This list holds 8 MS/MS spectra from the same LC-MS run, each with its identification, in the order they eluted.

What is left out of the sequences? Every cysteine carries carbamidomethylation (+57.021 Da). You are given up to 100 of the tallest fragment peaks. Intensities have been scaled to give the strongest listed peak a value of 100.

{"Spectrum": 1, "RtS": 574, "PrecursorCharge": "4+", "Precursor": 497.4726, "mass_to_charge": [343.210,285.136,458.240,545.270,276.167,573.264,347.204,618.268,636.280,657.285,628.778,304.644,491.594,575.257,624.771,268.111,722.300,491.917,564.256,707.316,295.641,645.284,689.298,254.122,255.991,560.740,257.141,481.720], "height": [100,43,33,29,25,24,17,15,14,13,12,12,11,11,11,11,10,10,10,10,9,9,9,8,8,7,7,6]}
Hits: {"GKDGYKYEGEEGESDPAR": 0.90}
Monoisotopic mass: 1985.8603 Da
Precursor error: +0.5 ppm
Explained intensity: 41%
Protein: 1,4-dihydroxy-2-naphthoyl-CoA synthase (menB, Q1D7L6)
Protein's organism: Myxococcus xanthus
Fragment assignments: 343.210 (y3+); 458.240 (y4+); 545.270 (y5+); 657.285 (b12++); 628.778 (b11++); 564.256 (b10++)

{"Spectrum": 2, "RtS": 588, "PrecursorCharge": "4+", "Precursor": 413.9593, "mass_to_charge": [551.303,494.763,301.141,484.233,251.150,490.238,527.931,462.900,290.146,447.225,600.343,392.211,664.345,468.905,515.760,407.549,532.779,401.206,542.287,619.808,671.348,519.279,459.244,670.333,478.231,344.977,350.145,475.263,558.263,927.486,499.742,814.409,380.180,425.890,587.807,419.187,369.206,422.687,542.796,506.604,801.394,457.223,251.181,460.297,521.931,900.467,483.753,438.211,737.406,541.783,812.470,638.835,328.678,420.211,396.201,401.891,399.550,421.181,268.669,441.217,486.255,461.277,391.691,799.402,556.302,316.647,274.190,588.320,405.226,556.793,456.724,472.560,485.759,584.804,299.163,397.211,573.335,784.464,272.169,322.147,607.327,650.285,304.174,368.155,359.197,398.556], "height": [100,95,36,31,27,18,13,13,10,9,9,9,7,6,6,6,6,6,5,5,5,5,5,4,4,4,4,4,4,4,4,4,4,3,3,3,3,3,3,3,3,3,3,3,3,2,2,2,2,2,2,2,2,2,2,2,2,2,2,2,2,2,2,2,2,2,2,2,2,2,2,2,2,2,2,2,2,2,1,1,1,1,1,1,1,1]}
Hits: {"AIETHATQHGM[+15.9949]SVVR": 0.90}
Monoisotopic mass: 1651.8100 Da
Precursor error: -1.2 ppm
Explained intensity: 15%
Protein: Methionine aminopeptidase (map, Q1CWM6)
Protein's organism: Myxococcus xanthus
Fragment assignments: 490.238 (y13+++); 527.931 (y14+++); 447.225 (y12+++); 664.345 (y6+); 515.760 (y9++); 401.206 (y7++); 619.808 (y11++); 670.333 (y12++); 587.807 (y11-CH4SO++); 369.206 (y7-CH4SO++); 801.394 (y7+); 737.406 (y7-CH4SO+); 396.201 (y14++++); 274.190 (y2+); 456.724 (y8-NH3++); 397.211 (b4-H2O+); 607.327 (y5+)

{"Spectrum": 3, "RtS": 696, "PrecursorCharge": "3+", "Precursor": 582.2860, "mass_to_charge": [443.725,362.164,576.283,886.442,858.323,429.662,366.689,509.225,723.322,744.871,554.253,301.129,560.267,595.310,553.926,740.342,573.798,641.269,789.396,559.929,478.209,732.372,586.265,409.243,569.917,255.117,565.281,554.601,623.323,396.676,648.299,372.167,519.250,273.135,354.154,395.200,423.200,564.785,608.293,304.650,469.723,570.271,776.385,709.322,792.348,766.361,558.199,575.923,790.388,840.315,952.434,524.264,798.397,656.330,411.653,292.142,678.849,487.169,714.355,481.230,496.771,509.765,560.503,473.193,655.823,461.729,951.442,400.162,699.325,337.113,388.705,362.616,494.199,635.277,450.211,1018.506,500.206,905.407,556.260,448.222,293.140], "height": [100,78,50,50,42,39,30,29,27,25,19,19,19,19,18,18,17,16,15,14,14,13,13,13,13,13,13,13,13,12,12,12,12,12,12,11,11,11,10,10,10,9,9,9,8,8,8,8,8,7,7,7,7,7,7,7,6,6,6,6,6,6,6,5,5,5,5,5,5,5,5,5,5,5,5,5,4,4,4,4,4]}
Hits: {"QQNEVQLEKESEQR": 0.99}
Monoisotopic mass: 1743.8388 Da
Precursor error: -1.5 ppm
Explained intensity: 18%
Protein: Methyl-accepting chemotaxis protein (MXAN_6950, Q1CX08)
Protein's organism: Myxococcus xanthus
Fragment assignments: 576.283 (precursor-H2O+++); 744.871 (y12++); 573.798 (y9++); 565.281 (y9-NH3++); 623.323 (y10++); 648.299 (y5+); 519.250 (y4+); 564.785 (y9-H2O++); 776.385 (y6+); 709.322 (b6-H2O+); 952.434 (b8-NH3+); 678.849 (y11-H2O++); 509.765 (y8++); 951.442 (b8-H2O+); 388.705 (y6++); 1018.506 (y8+); 500.206 (b4+)

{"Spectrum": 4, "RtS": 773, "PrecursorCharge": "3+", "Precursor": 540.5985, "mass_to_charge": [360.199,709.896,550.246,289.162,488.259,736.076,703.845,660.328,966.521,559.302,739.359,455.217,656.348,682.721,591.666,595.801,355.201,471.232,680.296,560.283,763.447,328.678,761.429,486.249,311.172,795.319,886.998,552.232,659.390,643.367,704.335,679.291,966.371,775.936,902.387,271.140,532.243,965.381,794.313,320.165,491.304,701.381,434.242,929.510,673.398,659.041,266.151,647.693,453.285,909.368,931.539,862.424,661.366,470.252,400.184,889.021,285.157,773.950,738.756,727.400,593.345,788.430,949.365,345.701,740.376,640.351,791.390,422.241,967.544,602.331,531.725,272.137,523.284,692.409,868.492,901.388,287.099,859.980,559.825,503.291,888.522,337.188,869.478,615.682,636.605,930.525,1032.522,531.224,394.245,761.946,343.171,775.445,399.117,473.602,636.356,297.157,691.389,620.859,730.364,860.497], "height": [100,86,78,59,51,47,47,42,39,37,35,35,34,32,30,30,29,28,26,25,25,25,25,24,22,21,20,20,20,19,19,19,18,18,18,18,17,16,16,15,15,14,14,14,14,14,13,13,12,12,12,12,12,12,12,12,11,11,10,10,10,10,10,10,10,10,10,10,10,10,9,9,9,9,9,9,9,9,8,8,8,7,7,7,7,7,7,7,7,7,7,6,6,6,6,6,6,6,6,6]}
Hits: {"AAASEASGLAMKGDNAR": 0.99}
Monoisotopic mass: 1618.7733 Da
Precursor error: +0.2 ppm
Explained intensity: 21%
Protein: Uncharacterized protein (MXAN_5404, Q1D1C2)
Protein's organism: Myxococcus xanthus
Fragment assignments: 360.199 (y3+); 488.259 (y9++); 703.845 (y14++); 660.328 (y13++); 739.359 (y15++); 595.801 (y12++); 560.283 (y11++); 532.243 (y5+); 862.424 (y8+); 791.390 (y7+); 287.099 (int(GDN)); 1032.522 (y10+); 343.171 (y3-NH3+); 730.364 (y15-H2O++)
Likely co-fragmented peptide: LGNDEPM[+15.9949]MR, 2+, precursor 539.74. Ions: 285.157 (b3+); 400.184 (b4+); 550.246 (y4+); 679.291 (y5+); 965.381 (y8+)

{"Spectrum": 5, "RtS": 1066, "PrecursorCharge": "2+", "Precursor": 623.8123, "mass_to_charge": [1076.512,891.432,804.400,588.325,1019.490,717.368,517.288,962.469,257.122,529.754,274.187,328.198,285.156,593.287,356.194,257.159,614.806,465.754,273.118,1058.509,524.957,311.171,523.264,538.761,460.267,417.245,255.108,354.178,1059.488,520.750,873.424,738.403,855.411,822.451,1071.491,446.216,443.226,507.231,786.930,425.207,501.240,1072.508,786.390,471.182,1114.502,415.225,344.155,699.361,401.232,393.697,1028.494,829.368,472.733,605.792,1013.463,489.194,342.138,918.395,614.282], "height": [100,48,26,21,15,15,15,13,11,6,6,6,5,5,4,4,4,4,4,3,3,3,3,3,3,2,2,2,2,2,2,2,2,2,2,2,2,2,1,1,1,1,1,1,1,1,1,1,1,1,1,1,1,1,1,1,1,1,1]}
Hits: {"AVGGASSEAGWVR": 0.99}
Monoisotopic mass: 1245.6102 Da
Precursor error: -0.1 ppm
Explained intensity: 83%
Protein: Polyketide synthase type I (MXAN_4529, Q1D3S6)
Protein's organism: Myxococcus xanthus
Fragment assignments: 1076.512 (y11+); 891.432 (y8+); 804.400 (y7+); 588.325 (y5+); 1019.490 (y10+); 717.368 (y6+); 517.288 (y4+); 962.469 (y9+); 529.754 (y11-H2O++); 274.187 (y2+); 328.198 (a5+); 285.156 (b4+); 356.194 (b5+); 257.159 (y2-NH3+); 614.806 (precursor-H2O++); 273.118 (int(GGAS)); 1058.509 (y11-H2O+); 538.761 (y11++); 460.267 (y3+); 1059.488 (y11-NH3+); 873.424 (y8-H2O+); 446.216 (y8++); 443.226 (b6+); 501.240 (y10-H2O++); 1072.508 (b12+); 786.390 (y7-H2O+); 699.361 (y6-H2O+); 393.697 (y7-H2O++); 472.733 (y9-H2O++)

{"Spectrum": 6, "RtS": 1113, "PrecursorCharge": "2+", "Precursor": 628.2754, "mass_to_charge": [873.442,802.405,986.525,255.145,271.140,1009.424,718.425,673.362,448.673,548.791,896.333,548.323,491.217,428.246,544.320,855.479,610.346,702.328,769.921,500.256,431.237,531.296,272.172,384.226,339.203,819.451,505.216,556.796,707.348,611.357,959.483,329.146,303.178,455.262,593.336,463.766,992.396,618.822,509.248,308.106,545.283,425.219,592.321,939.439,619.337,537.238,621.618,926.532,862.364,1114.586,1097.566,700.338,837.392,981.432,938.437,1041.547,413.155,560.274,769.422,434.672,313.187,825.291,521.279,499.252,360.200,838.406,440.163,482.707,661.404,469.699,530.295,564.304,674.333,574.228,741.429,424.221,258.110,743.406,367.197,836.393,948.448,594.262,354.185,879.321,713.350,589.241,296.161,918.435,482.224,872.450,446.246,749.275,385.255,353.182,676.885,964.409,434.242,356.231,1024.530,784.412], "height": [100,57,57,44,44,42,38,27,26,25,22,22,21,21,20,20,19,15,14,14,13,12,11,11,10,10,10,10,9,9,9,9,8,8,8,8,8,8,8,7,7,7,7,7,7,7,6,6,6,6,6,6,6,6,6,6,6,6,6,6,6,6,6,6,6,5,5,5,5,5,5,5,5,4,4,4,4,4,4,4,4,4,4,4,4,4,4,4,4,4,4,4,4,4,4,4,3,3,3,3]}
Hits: {"FCKNCDALID": 0.90}
Monoisotopic mass: 1254.5373 Da
Precursor error: -0.8 ppm
Explained intensity: 12%
Protein: Large ribosomal subunit protein uL24 (rplX, Q1D764)
Protein's organism: Myxococcus xanthus
Fragment assignments: 1009.424 (b8+); 448.673 (b7++); 896.333 (b7+); 505.216 (b8++); 992.396 (b8-NH3+); 308.106 (b2+); 981.432 (a8+); 413.155 (b6++); 440.163 (b7-NH3++); 948.448 (y8+); 879.321 (b7-NH3+)
Likely co-fragmented peptide: AAADAHGLPLYR, 2+, precursor 627.83. Ions: 329.146 (b4+); 537.238 (b6+); 548.323 (y4+); 594.262 (b7+); 661.404 (y5+); 707.348 (b8+); 718.425 (y6+); 855.479 (y7+); 1041.547 (y9+)

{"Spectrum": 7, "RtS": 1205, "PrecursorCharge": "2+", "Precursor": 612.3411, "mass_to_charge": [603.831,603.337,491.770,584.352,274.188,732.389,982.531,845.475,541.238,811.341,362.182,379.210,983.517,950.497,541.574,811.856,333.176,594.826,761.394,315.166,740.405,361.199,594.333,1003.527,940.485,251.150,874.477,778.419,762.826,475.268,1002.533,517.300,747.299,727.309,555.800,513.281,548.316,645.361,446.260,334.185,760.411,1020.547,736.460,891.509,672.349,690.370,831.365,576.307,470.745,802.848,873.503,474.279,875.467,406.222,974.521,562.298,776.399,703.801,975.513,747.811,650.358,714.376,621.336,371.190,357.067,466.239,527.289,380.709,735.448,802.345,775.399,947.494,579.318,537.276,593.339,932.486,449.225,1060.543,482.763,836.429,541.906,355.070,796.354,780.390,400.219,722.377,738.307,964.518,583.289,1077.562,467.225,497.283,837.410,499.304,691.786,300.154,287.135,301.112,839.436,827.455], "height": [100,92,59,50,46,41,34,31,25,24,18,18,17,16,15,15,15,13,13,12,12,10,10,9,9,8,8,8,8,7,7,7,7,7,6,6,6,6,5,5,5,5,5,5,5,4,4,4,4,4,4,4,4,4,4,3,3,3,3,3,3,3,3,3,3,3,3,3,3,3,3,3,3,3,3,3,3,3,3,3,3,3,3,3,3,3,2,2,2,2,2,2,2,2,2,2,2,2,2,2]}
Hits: {"LGIEAHTLDVR": 0.99}
Monoisotopic mass: 1222.6670 Da
Precursor error: +0.5 ppm
Explained intensity: 22%
Protein: Polyketide synthase type I (MXAN_4530, Q1D3S5)
Protein's organism: Myxococcus xanthus
Fragment assignments: 603.831 (precursor-NH3++); 274.188 (y2+); 950.497 (b9+); 740.405 (y6+); 940.485 (y8+); 555.800 (y10++); 470.745 (y8++); 406.222 (y7++); 621.336 (b6+); 371.190 (int(GIEA)); 527.289 (y9++); 593.339 (a6+); 932.486 (b9-H2O+); 722.377 (b7+); 467.225 (int(HTLD)); 300.154 (int(GIE))

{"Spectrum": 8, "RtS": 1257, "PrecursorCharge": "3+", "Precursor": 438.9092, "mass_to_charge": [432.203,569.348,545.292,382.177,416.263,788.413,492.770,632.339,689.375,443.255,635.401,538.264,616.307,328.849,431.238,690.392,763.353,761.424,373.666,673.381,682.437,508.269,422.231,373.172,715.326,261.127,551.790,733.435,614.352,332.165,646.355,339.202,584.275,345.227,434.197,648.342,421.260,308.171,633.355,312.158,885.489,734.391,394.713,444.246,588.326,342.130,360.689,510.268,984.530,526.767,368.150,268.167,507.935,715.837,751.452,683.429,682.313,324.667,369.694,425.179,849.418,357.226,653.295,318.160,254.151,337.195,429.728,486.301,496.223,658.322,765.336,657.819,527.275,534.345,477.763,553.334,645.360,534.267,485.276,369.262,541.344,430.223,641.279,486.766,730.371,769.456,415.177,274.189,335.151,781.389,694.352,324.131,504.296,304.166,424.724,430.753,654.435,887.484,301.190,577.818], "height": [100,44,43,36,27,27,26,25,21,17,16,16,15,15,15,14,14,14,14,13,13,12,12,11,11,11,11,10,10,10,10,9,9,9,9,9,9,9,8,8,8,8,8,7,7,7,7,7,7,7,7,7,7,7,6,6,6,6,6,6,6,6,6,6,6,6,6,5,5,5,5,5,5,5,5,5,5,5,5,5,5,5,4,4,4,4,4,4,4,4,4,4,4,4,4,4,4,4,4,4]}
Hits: {"SVVGSPVTYLHR": 0.90}
Monoisotopic mass: 1313.7092 Da
Precursor error: -2.6 ppm
Explained intensity: 9%
Protein: Uncharacterized protein (MXAN_0449, Q1DF54)
Protein's organism: Myxococcus xanthus
Fragment assignments: 689.375 (y5+); 443.255 (y7++); 614.352 (y11++); 885.489 (y7+); 588.326 (y4+); 268.167 (b3-H2O+); 527.275 (b6+); 477.763 (y8-H2O++); 430.223 (b5+); 486.766 (y8++)
Likely co-fragmented peptide: DLTEHGLPVDKLPCR, 4+, precursor 438.23. Ions: 335.151 (y2+); 432.203 (y3+); 673.381 (y5+); 788.413 (y6+); 984.530 (y8+)

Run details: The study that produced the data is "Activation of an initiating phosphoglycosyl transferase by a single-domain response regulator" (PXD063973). The sample derives from Myxococcus xanthus DK 1622. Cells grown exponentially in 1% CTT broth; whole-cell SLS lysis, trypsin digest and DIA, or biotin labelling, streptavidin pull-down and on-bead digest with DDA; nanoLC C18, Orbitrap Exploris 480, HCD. Sample conditions: strain: DK1622 background; material: cells. The enzyme used for digestion was trypsin. Spectra were acquired by HCD fragmentation; the instrument was Orbitrap Exploris 480.